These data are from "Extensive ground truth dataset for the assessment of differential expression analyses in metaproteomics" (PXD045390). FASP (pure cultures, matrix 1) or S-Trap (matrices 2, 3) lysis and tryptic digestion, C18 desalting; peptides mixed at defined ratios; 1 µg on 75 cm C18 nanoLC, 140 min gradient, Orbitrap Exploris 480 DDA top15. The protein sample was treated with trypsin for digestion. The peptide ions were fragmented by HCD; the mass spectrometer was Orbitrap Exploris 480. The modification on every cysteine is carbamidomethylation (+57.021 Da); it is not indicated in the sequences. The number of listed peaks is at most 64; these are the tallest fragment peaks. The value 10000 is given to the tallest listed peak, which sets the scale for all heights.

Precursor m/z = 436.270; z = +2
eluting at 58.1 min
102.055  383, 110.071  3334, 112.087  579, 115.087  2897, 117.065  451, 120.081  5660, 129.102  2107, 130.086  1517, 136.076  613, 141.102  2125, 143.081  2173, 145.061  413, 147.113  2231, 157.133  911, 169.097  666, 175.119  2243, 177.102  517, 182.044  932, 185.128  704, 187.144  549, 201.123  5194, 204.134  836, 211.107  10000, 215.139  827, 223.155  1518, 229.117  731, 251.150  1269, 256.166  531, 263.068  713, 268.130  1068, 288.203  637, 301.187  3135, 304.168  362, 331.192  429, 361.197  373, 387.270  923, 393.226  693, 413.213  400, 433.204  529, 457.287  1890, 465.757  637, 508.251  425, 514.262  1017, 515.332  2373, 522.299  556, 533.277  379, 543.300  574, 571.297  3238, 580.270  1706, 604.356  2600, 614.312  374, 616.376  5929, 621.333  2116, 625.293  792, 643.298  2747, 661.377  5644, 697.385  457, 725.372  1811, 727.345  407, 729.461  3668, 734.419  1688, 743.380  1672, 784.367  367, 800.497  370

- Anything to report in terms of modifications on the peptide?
  No, there is none to report.

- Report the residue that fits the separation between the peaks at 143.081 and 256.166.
  gap=113.085; residue=leucine or isoleucine (L/I); residue mass=113.084

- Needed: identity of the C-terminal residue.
  Residue: arginine (R).

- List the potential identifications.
  AALTQVIR [near certain]

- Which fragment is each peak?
  y5 = 616.376, y6 = 729.461, a2 = 115.087, y4 = 515.332, y1 = 175.119, b2 = 143.081, y3 = 387.270, y2 = 288.203, imm(R-NH3) = 112.087, b3 = 256.166, y7 = 800.497